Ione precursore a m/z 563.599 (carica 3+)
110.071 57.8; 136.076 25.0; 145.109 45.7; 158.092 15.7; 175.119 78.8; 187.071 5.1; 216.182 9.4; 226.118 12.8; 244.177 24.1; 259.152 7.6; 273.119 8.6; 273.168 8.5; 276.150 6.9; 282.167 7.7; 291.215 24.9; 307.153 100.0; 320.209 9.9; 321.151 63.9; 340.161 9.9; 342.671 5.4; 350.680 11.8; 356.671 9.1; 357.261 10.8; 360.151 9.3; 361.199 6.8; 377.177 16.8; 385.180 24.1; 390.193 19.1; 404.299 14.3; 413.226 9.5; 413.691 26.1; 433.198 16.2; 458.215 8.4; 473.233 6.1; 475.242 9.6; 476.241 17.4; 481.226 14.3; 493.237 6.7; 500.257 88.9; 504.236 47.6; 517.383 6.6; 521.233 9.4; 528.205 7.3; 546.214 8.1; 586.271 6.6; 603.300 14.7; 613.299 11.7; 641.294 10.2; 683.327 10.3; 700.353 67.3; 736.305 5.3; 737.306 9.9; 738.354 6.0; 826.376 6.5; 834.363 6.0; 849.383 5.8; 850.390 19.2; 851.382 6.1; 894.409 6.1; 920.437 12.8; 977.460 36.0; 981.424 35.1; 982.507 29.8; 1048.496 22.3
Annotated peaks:
mz,ion
175.119,y1 +R
361.199,y2 +W
475.242,y3 +N
603.300,y4 +Q
700.353,y5 +P
350.680,y5²⁺
920.437,y7 +GY
977.460,y8 +G
1048.496,y9 +A
273.168,b1 +[iTRAQ4plex]-Q
433.198,b2 +C[Carbamidomethyl]
504.236,b3 +A
641.294,b4 +H
321.151,b4²⁺
356.671,b5²⁺ +A
385.180,b6²⁺ +G
826.376,b7 +G
413.691,b7²⁺
158.092,y1-NH3
458.215,y3-NH3
586.271,y4-NH3
683.327,y5-NH3
476.241,a3
613.299,a4
226.118,int(PQ)
340.161,int(PQN)
110.071,imm(H)
136.076,imm(Y)
145.109,tag ion
Call: [iTRAQ4plex]-QC[Carbamidomethyl]AHAGGYPQNWR, probability 99%
Mods: an iTRAQ 4-plex tag on the N-terminus and carbamidomethylation on C2; Formula: C70[13C]3H105N24[15N]O20S; Bonds covered: 12 of 12; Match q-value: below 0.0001; Protein: Mucin-2 (Muc5b, E9Q5I3); Residues: 312-324; Species: Mus musculus; Measured neutral mass: 1687.775 Da

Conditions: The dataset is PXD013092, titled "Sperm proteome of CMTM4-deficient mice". Species: Mus musculus. Enzymatic digestion was performed using trypsin. For these measurements the instrument was Q Exactive.